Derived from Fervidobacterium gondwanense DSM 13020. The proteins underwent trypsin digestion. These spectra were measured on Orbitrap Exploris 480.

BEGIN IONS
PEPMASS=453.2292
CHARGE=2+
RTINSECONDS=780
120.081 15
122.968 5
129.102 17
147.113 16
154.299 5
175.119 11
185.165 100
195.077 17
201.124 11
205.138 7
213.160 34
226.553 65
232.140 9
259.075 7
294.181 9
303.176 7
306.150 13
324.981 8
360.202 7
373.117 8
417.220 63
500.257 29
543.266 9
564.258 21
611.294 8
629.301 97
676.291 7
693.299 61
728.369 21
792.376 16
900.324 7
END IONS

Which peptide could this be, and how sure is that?
1. IVEM[Oxidation]GGAGR - secure

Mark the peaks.
175.119: y1 | 185.165: a2 | 213.160: b2 | 232.140: y2 | 303.176: y3 | 360.202: y4 | 417.220: y5 | 500.257: y6-64 | 564.258: y6 | 629.301: y7-64 | 693.299: y7 | 728.369: y8-64 | 792.376: y8